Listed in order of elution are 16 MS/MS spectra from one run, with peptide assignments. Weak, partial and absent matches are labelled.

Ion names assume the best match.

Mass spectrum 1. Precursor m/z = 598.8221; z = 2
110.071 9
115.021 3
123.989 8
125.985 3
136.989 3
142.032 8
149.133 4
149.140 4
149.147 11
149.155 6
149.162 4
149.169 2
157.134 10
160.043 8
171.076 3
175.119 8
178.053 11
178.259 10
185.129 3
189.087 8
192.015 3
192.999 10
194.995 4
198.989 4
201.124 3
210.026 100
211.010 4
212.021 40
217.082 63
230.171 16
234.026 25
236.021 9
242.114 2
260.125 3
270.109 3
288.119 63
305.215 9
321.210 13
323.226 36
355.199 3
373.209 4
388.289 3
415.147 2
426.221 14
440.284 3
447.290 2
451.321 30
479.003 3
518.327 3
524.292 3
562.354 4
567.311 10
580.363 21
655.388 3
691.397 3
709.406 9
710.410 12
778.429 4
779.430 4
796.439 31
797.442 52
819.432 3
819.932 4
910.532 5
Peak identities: 451.321 -> y1 +K[+304.2071] | 580.363 -> y2 +E | 709.406 -> y3 +E | 796.439 -> y4 +S | 217.082 -> b2 +TD | 288.119 -> b3 +A | 562.354 -> y2-H2O | 691.397 -> y3-H2O | 778.429 -> y4-H2O | 270.109 -> b3-H2O | 189.087 -> a2 | 260.125 -> a3 | 305.215 -> intact tag
Putative peptide: TDAISEEK[+304.2071], high
Calculated monoisotopic mass: 1195.6257 Da | Precursor mass error: +3.3 ppm | Order not shown by the fragments: T1-D2

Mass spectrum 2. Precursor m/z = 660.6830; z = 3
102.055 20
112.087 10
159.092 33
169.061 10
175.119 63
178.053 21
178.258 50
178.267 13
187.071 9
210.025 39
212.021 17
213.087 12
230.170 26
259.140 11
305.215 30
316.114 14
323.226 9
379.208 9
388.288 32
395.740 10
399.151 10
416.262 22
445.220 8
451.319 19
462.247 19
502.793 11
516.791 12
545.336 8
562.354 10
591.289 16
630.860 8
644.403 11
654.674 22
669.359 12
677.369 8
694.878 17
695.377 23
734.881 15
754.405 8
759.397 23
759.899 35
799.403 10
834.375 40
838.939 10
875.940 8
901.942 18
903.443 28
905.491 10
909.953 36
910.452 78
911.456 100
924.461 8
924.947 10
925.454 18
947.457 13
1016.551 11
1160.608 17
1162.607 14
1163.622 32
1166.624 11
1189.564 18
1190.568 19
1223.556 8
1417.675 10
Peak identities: 175.119 -> y1 +R | 462.247 -> y3 +WT | 591.289 -> y4 +E | 834.375 -> y7 +GGE | 947.457 -> y8 +L | 1189.564 -> y11 +GGQ | 1417.675 -> y13 +VE | 395.740 -> b4 2+ | 516.791 -> b7 2+ +GGQ | 694.878 -> b11 2+ | 759.397 -> b12 2+ +E | 259.140 -> y2-NH3 | 445.220 -> y3-NH3 | 545.336 -> b2-NH3 | 644.403 -> b3-NH3 | 654.674 -> precursor-NH3 3+ | 316.114 -> int(GEE) | 102.055 -> imm. E | 112.087 -> imm. R-NH3 | 159.092 -> imm. W | 305.215 -> intact tag | 695.377 -> b11 2+ 13C | 759.899 -> b12 2+ 13C | 1190.568 -> y11 13C
Putative peptide: [+304.2071]-TRVEGGQLGGEEWTR at M+1, high
Calculated monoisotopic mass: 1978.0193 Da | Order not shown by the fragments: T1-R2, V3-E4, G5-Q7, G9-E11, W13-T14

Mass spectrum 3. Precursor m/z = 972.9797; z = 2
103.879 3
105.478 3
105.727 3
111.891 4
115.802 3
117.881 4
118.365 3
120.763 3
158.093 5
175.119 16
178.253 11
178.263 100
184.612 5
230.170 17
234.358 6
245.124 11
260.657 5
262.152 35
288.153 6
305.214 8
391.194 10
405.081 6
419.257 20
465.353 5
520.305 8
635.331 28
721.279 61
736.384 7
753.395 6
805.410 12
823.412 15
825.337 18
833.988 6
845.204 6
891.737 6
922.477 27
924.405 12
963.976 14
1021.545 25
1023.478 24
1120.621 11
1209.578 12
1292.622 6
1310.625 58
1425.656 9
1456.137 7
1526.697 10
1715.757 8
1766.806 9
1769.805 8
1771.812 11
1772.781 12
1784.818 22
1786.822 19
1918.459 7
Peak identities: 175.119 -> y1 +R | 262.152 -> y2 +S | 391.194 -> y3 +E | 825.337 -> y6 +SW[+31.9898]E | 924.405 -> y7 +V | 1023.478 -> y8 +V | 1209.578 -> y10 +SV | 1310.625 -> y11 +T | 1425.656 -> y12 +D | 1526.697 -> y13 +T | 419.257 -> b1 +[+304.2071]-N | 520.305 -> b2 +T | 635.331 -> b3 +D | 736.384 -> b4 +T | 823.412 -> b5 +S | 922.477 -> b6 +V | 1021.545 -> b7 +V | 1120.621 -> b8 +V | 158.093 -> y1-NH3 | 245.124 -> y2-NH3 | 721.279 -> y5-NH3 | 1292.622 -> y11-H2O | 805.410 -> b5-H2O | 963.976 -> precursor-H2O 2+ | 288.153 -> int(TSV) | 305.214 -> intact tag
Putative peptide: [+304.2071]-NTDTSVVVSW[+31.9898]EESR, fairly high
Calculated monoisotopic mass: 1943.9397 Da | Precursor mass error: +2.6 ppm | Order not shown by the fragments: S9-E11

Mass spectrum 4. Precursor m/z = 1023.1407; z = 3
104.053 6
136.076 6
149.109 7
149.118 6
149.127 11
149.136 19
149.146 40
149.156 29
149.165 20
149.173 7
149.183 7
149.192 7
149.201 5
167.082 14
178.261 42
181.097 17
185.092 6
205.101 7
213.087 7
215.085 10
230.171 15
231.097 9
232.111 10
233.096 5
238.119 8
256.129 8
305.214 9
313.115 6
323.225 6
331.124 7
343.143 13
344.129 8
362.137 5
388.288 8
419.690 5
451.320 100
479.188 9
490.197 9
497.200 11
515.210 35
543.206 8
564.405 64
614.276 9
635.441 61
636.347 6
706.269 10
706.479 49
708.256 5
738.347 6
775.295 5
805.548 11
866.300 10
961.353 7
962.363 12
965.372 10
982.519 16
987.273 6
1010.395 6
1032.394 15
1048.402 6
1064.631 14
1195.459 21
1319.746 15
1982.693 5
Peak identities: 451.320 -> y1 +K[+304.2071] | 564.405 -> y2 +I | 635.441 -> y3 +A | 706.479 -> y4 +A | 805.548 -> y5 +V | 1064.631 -> y8 +GSD | 1319.746 -> y11 +PSA | 233.096 -> b2 +MT | 362.137 -> b3 +E | 490.197 -> b4 +Q | 215.085 -> b2-H2O | 344.129 -> b3-H2O | 961.353 -> b8-CH4SO | 1032.394 -> b9-CH4SO | 1195.459 -> b10-CH4SO | 205.101 -> a2 | 238.119 -> int(PSA-H2O) | 256.129 -> int(PSA) | 331.124 -> int(AGSD) | 515.210 -> int(PSAGSD) | 104.053 -> imm. M | 136.076 -> imm. Y | 305.214 -> intact tag
Putative peptide: MTEQPM[+15.9949]MC[+57.0215]AYC[+57.0215]VTEPSAGSDVAAIK[+304.2071], low / MTEQPMM[+15.9949]C[+57.0215]AYC[+57.0215]VTEPSAGSDVAAIK[+304.2071], low

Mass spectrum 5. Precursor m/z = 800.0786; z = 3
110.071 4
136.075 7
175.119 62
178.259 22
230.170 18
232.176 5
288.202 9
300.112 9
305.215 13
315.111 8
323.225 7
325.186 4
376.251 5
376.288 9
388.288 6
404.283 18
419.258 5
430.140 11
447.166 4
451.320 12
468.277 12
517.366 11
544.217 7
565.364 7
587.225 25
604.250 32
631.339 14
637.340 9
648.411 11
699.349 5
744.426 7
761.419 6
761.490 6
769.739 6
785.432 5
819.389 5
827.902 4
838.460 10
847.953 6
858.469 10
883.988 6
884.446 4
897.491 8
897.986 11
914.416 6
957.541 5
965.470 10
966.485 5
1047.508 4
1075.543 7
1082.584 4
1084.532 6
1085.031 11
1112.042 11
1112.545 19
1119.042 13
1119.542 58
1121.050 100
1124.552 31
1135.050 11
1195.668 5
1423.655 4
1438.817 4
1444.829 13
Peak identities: 175.119 -> y1 +R | 604.250 -> y5 | 914.416 -> y8 +NPV | 1124.552 -> y10 +PL | 965.470 -> y16 2+ | 468.277 -> b1 +[+304.2071]-Y | 631.339 -> b2 +Y | 744.426 -> b3 +L | 858.469 -> b4 +N | 957.541 -> b5 +V | 637.340 -> b7 2+ +C[+57.0215]R | 847.953 -> b11 2+ | 897.491 -> b12 2+ +V | 587.225 -> y5-NH3 | 1423.655 -> y12-NH3 | 315.111 -> int(PGC[+57.0215]) | 325.186 -> int(PLN) | 430.140 -> int(PGC[+57.0215]D) | 136.075 -> imm. Y | 305.215 -> intact tag | 897.986 -> b12 2+ 13C
Putative peptide: [+304.2071]-YYLNVC[+57.0215]RPLNPVPGC[+57.0215]DR at M+1, high
Calculated monoisotopic mass: 2396.2054 Da | Order not shown by the fragments: C6-R7, P8-L9, N10-P11, P13-D16

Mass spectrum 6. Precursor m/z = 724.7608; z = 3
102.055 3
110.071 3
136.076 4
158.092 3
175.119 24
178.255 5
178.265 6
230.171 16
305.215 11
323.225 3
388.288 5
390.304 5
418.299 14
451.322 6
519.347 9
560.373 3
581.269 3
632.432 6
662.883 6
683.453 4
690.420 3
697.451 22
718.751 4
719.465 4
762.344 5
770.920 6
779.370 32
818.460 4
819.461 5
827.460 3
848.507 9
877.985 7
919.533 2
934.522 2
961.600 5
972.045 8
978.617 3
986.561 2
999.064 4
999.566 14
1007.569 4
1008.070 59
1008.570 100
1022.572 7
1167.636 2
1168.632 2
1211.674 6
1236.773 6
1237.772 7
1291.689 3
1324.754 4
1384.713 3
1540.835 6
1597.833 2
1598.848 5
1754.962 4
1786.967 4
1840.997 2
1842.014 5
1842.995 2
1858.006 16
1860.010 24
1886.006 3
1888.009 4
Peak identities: 175.119 -> y1 +R | 581.269 -> y4 +YQD | 779.370 -> y6 +PT | 1211.674 -> y7 +K[+304.2071] | 1324.754 -> y8 +L | 662.883 -> y8 2+ | 1540.835 -> y10 +SE | 770.920 -> y10 2+ | 827.460 -> y11 2+ +I | 1754.962 -> y12 +T | 877.985 -> y12 2+ | 418.299 -> b1 +[+304.2071]-L | 519.347 -> b2 +T | 632.432 -> b3 +I | 719.465 -> b4 +S | 848.507 -> b5 +E | 961.600 -> b6 +L | 697.451 -> b7 2+ +K[+304.2071] | 158.092 -> y1-NH3 | 762.344 -> y6-NH3 | 818.460 -> y11-H2O 2+ | 390.304 -> a1 | 718.751 -> precursor-H2O 3+ | 102.055 -> imm. E | 136.076 -> imm. Y | 305.215 -> intact tag
Putative peptide: [+304.2071]-LTISELK[+304.2071]PTYQDR, high
Calculated monoisotopic mass: 2171.2447 Da | Precursor mass error: +7.3 ppm | Order not shown by the fragments: P8-T9, Y10-D12

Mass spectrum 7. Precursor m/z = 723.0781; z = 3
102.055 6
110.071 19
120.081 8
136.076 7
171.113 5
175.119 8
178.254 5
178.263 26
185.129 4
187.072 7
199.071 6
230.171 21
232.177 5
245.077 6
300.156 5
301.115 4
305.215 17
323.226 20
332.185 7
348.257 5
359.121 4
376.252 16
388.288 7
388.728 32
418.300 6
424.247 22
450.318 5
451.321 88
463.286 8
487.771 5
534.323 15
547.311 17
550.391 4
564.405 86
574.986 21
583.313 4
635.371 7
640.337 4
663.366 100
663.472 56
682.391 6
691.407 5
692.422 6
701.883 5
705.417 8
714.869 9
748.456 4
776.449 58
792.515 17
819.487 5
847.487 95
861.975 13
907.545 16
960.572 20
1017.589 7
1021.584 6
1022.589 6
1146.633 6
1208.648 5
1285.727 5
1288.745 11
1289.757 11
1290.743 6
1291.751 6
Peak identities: 451.321 -> y1 +K[+304.2071] | 564.405 -> y2 +L | 663.472 -> y3 +V | 792.515 -> y4 +E | 907.545 -> y5 +N[+0.9840] | 1021.584 -> y6 +N | 376.252 -> b1 +[+304.2071]-A | 463.286 -> b2 +S | 534.323 -> b3 +A | 663.366 -> b4 +E | 776.449 -> b5 +L | 847.487 -> b6 +A | 960.572 -> b7 +L | 1017.589 -> b8 +G | 1146.633 -> b9 +E | 348.257 -> a1 | 635.371 -> a4 | 748.456 -> a5 | 819.487 -> a6 | 171.113 -> int(LG) | 185.129 -> int(LA) | 187.072 -> int(GE) | 245.077 -> int(N[+0.9840]E) | 300.156 -> int(LGE) | 301.115 -> int(GEN) | 359.121 -> int(ENN[+0.9840]) | 102.055 -> imm. E | 305.215 -> intact tag | 1022.589 -> y6 13C
Putative peptide: [+304.2071]-ASAELALGENN[+0.9840]EVLK[+304.2071], fairly high
Calculated monoisotopic mass: 2166.2029 Da | Precursor mass error: +4.4 ppm | Order not shown by the fragments: none

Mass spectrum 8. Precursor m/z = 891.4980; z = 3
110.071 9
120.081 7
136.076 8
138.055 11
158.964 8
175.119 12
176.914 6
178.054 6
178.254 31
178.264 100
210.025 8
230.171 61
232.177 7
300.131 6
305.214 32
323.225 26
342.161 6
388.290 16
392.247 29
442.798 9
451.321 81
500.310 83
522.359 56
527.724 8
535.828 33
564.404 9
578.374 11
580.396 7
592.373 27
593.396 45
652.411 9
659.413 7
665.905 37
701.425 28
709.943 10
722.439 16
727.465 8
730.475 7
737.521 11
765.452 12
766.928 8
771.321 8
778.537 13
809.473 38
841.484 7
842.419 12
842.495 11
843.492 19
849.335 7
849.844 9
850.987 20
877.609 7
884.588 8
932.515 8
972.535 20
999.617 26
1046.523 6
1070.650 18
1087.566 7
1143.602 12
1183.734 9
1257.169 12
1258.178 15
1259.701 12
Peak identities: 451.321 -> y1 +K[+304.2071] | 522.359 -> y2 +A | 593.396 -> y3 +A | 722.439 -> y4 +E | 809.473 -> y5 +S | 972.535 -> y6 +Y | 1143.602 -> y8 +GN | 737.521 -> b1 +[+304.2071]-K[+304.2071] | 884.588 -> b2 +F | 442.798 -> b2 2+ | 999.617 -> b3 +N[+0.9840] | 500.310 -> b3 2+ | 1070.650 -> b4 +A | 535.828 -> b4 2+ | 1183.734 -> b5 +L | 592.373 -> b5 2+ | 665.905 -> b6 2+ +F | 701.425 -> b7 2+ +A | 765.452 -> b8 2+ +Q | 850.987 -> b10 2+ +GN | 932.515 -> b11 2+ +Y | 300.131 -> int(QGN) | 120.081 -> imm. F | 136.076 -> imm. Y | 305.214 -> intact tag
Putative peptide: [+304.2071]-K[+304.2071]FN[+0.9840]ALFAQGNYSEAAK[+304.2071], high
Calculated monoisotopic mass: 2671.4791 Da | Precursor mass error: -2.6 ppm | Order not shown by the fragments: G9-N10

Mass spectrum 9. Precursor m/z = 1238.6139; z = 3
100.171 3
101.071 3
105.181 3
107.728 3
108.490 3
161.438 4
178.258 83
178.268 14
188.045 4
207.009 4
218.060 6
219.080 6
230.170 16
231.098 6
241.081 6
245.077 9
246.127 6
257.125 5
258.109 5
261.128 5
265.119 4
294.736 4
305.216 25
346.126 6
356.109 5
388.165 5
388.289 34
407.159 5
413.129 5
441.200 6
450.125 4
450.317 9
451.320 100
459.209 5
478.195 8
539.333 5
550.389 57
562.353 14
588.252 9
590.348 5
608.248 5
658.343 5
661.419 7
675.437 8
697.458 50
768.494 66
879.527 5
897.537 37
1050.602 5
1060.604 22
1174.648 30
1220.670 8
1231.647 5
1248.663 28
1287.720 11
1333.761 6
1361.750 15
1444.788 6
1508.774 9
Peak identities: 451.320 -> y1 +K[+304.2071] | 550.389 -> y2 +V | 697.458 -> y3 +F | 768.494 -> y4 +A | 897.537 -> y5 +E | 1060.604 -> y6 +Y | 1174.648 -> y7 +N | 1287.720 -> y8 +I | 459.209 -> b4 | 588.252 -> b5 +E | 1248.663 -> b8 +VEK[+304.2071] | 1361.750 -> b9 +L | 1508.774 -> b10 +M[+15.9949] | 879.527 -> y5-H2O | 441.200 -> b4-H2O | 1231.647 -> b8-NH3 | 1444.788 -> b10-CH4SO | 1220.670 -> a8 | 1333.761 -> a9 | 218.060 -> int(GC[+57.0215]) | 219.080 -> int(M[+15.9949]A) | 231.098 -> int(TE) | 245.077 -> int(ED) | 257.125 -> int(AGQ) | 258.109 -> int(QE) | 261.128 -> int(LM[+15.9949]) | 346.126 -> int(TED) | 388.165 -> int(C[+57.0215]IN) | 407.159 -> int(NYE) | 478.195 -> int(NYEA) | 562.353 -> int(EK[+304.2071]) | 661.419 -> int(VEK[+304.2071]) | 675.437 -> int(EK[+304.2071]L) | 101.071 -> imm. Q | 305.216 -> intact tag
Putative peptide: LTEDEVEK[+304.2071]LM[+15.9949]AGQEDSNGC[+57.0215]INYEAFVK[+304.2071], high
Calculated monoisotopic mass: 3712.8097 Da | Precursor mass error: +2.7 ppm | Order not shown by the fragments: L1-D4, V6-K8, A11-C19

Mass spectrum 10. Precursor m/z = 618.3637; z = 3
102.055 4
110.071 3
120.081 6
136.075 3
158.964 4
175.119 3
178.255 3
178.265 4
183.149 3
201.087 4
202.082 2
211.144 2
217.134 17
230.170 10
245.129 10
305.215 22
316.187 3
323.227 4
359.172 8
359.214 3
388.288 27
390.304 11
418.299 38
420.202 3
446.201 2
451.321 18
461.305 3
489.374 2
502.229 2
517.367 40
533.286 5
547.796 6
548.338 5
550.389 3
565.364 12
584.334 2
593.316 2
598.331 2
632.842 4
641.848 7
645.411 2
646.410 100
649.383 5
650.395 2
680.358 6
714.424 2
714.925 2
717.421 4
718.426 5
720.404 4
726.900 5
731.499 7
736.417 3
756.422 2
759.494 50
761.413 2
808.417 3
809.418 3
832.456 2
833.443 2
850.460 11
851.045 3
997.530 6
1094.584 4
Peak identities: 451.321 -> y1 +K[+304.2071] | 548.338 -> y2 +N[-17.0265] | 649.383 -> y3 +T | 736.417 -> y4 +S | 850.460 -> y5 +N | 997.530 -> y6 +F | 1094.584 -> y7 +P | 547.796 -> y7 2+ | 418.299 -> b1 +[+304.2071]-I | 517.367 -> b2 +V | 646.410 -> b3 +E | 759.494 -> b4 +I | 316.187 -> y3-H2O 2+ | 832.456 -> y5-H2O | 390.304 -> a1 | 489.374 -> a2 | 731.499 -> a4 | 183.149 -> int(IP-CO) | 202.082 -> int(NS) | 211.144 -> int(IP) | 217.134 -> int(PF-CO) | 245.129 -> int(PF) | 359.172 -> int(PFN) | 446.201 -> int(PFNS) | 102.055 -> imm. E | 120.081 -> imm. F | 305.215 -> intact tag
Putative peptide: [+304.2071]-IVEIPFNSTN[-17.0265]K[+304.2071], very low / [+304.2071]-IVEIPFN[-17.0265]STNK[+304.2071], very low

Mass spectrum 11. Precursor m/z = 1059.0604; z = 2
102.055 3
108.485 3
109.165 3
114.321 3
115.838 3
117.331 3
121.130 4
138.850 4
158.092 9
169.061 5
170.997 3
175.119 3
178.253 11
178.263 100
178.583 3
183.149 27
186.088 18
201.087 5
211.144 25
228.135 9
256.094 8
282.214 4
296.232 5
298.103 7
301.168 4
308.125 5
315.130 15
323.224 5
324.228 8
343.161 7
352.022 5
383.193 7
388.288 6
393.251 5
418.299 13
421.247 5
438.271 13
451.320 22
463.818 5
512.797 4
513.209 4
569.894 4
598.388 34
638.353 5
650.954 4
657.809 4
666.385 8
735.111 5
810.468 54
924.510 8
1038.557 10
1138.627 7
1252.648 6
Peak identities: 451.320 -> y1 +K[+304.2071] | 598.388 -> y2 +F | 810.468 -> y4 +PD | 924.510 -> y5 +N | 1038.557 -> y6 +N | 1252.648 -> y8 +DV | 186.088 -> b2 +NA | 315.130 -> b3 +E | 638.353 -> b6 +PLI | 169.061 -> b2-NH3 | 298.103 -> b3-NH3 | 158.092 -> a2 | 324.228 -> int(PLI) | 343.161 -> int(NLD) | 438.271 -> int(PLIN) | 666.385 -> int(PLINLD) | 102.055 -> imm. E
Putative peptide: NAEPLINLDVNNPDFK[+304.2071], high
Calculated monoisotopic mass: 2116.1125 Da | Precursor mass error: -3.0 ppm | Order not shown by the fragments: N1-A2, P4-I6, N7-L8, D9-V10, P13-D14

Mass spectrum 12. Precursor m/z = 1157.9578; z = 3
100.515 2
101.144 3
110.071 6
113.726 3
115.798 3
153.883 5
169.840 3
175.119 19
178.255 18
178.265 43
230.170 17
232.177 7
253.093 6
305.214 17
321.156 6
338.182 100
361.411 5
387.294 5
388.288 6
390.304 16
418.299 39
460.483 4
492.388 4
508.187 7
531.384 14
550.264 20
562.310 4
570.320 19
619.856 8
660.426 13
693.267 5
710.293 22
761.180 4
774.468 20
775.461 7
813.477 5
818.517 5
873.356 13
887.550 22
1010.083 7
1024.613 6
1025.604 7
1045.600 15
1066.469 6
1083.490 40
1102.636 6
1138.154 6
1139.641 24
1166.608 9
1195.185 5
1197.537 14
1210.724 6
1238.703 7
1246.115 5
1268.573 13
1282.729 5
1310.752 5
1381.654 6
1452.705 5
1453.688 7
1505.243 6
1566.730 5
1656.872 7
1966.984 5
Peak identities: 175.119 -> y1 +R | 338.182 -> y2 +Y | 550.264 -> y4 +PD | 710.293 -> y5 +C[+57.0215] | 873.356 -> y6 +Y | 1083.490 -> y8 +PL | 1197.537 -> y9 +N | 1268.573 -> y10 +A | 1381.654 -> y11 +L | 1452.705 -> y12 +A | 1566.730 -> y13 +N | 1166.608 -> y17 2+ | 418.299 -> b1 +[+304.2071]-I | 531.384 -> b2 +I | 660.426 -> b3 +E | 774.468 -> b4 +N | 887.550 -> b5 +L | 1024.613 -> b6 +H | 1139.641 -> b7 +D | 570.320 -> b7 2+ | 1238.703 -> b8 +V | 619.856 -> b8 2+ | 1010.083 -> b12 2+ | 1045.600 -> b13 2+ +A | 321.156 -> y2-NH3 | 693.267 -> y5-NH3 | 1066.469 -> y8-NH3 | 390.304 -> a1 | 253.093 -> int(HD) | 110.071 -> imm. H | 305.214 -> intact tag
Putative peptide: [+304.2071]-IIENLHDVAYK[+304.2071]NALANPLYC[+57.0215]PDYR at M+1, high
Calculated monoisotopic mass: 3469.8313 Da | Order not shown by the fragments: A9-K11, P17-L18, P21-D22

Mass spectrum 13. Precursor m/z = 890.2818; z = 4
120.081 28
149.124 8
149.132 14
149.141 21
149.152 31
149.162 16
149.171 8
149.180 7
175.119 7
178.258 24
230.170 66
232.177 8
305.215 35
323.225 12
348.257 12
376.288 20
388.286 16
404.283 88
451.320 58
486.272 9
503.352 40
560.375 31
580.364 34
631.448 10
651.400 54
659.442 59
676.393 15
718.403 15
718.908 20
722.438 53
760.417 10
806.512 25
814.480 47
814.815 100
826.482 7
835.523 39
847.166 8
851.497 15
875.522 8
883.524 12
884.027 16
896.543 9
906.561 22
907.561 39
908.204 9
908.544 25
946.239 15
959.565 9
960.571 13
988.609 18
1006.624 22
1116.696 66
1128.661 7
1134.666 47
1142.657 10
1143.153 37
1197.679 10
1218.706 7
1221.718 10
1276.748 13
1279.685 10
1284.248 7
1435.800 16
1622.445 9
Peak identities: 451.320 -> y1 +K[+304.2071] | 580.364 -> y2 +E | 651.400 -> y3 +A | 722.438 -> y4 +A | 835.523 -> y5 +L | 906.561 -> y6 +A | 1116.696 -> y8 +PL | 896.543 -> y12 2+ | 404.283 -> b1 +[+304.2071]-V | 503.352 -> b2 +V | 560.375 -> b3 +G | 659.442 -> b4 +V | 806.512 -> b5 +F | 907.561 -> b6 +T | 1006.624 -> b7 +V | 1218.706 -> b9 +PD | 883.524 -> b11 2+ +K[+304.2071]D | 814.480 -> b15 3+ | 908.204 -> b18 3+ +PLA | 988.609 -> b7-H2O | 376.288 -> a1 | 631.448 -> a4 | 676.393 -> int(DGK[+304.2071]A) | 760.417 -> int(PDK[+304.2071]D) | 120.081 -> imm. F | 305.215 -> intact tag | 814.815 -> b15 3+ 13C | 884.027 -> b11 2+ 13C | 908.544 -> b18 3+ 13C
Putative peptide: [+304.2071]-VVGVFTVPDK[+304.2071]DGK[+304.2071]ADPLALAAEK[+304.2071] at M+1, high
Calculated monoisotopic mass: 3556.1022 Da | Order not shown by the fragments: P8-D9, K10-D11, G12-D15, P16-L17

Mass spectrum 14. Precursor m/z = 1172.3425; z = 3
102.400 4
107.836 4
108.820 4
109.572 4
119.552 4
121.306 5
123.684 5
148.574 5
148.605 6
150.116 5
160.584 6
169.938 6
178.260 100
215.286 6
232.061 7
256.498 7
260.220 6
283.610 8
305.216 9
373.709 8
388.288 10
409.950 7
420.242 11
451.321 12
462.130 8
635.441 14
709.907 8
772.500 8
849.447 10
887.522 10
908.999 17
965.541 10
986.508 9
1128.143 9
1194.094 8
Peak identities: 451.321 -> y1 +K[+304.2071] | 635.441 -> y3 +AL | 772.500 -> y4 +H | 887.522 -> y5 +D | 420.242 -> b1 +[+304.2071]-D | 849.447 -> b5 | 986.508 -> b6 +H | 709.907 -> b7 2+ +K[+304.2071] | 908.999 -> b11 2+ | 965.541 -> b12 2+ +L | 305.216 -> intact tag
Putative peptide: [+304.2071]-DVQAMHK[+304.2071]PVSDLPNLLFLDHALK[+304.2071] at M+1, fairly high / [+304.2071]-DVQAMHK[+304.2071]PVSDLPN[+0.9840]LLFLDHALK[+304.2071], very low
Calculated monoisotopic mass: 3512.9999 Da | Order not shown by the fragments: V2-M5, P8-D11, P13-L18, A21-L22

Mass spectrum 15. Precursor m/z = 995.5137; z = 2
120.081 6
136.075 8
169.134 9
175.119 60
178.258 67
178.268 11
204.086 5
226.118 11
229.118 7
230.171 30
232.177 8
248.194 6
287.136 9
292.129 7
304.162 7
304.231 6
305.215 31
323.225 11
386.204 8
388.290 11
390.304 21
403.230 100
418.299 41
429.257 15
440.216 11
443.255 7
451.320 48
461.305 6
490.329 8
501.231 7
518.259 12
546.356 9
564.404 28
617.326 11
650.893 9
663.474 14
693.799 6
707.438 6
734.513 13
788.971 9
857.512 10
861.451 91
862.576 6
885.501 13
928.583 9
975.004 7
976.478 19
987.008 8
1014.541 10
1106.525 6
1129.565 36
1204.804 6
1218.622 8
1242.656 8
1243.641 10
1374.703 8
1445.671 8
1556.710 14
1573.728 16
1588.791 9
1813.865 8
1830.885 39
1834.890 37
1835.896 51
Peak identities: 175.119 -> y1 +R | 304.162 -> y2 +E | 403.230 -> y3 +V | 518.259 -> y4 +D | 617.326 -> y5 +V | 861.451 -> y7 +LM | 976.478 -> y8 +D | 418.299 -> b1 +[+304.2071]-L | 546.356 -> b2 +Q | 885.501 -> b5 +N[-17.0265]EI | 1014.541 -> b6 +E | 1129.565 -> b7 +D | 1242.656 -> b8 +L | 287.136 -> y2-NH3 | 386.204 -> y3-NH3 | 501.231 -> y4-NH3 | 390.304 -> a1 | 857.512 -> a5 | 229.118 -> int(DL) | 305.215 -> intact tag
Putative peptide: [+304.2071]-LQN[-17.0265]EIEDLMVDVER, medium

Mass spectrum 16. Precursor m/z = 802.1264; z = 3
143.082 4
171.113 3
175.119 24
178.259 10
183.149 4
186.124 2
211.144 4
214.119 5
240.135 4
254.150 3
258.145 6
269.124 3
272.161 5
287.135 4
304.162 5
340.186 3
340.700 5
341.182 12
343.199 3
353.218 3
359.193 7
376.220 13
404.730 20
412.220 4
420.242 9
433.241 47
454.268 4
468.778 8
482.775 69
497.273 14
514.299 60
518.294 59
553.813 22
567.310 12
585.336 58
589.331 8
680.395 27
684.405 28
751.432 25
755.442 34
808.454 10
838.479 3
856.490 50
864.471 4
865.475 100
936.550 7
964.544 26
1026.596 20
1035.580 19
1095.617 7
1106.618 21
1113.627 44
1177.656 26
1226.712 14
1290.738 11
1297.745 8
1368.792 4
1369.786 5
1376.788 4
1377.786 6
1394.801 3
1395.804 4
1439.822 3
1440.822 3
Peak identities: 175.119 -> y1 +R | 751.432 -> b4 | 808.454 -> b5 +G | 1035.580 -> b8 +VAG
Putative peptide: [+304.2071]-LADFGVAGQLTDTMAK[+304.2071]R at M+2, low / [+304.2071]-LADFGVGAQLTDTMAK[+304.2071]R at M+2, very low

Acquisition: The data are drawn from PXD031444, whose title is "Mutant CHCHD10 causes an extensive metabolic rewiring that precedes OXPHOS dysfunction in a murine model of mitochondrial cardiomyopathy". Taxonomy: Mus musculus. Digestion protease: trypsin. Spectra from Orbitrap Fusion Lumos, fragmentation method HCD.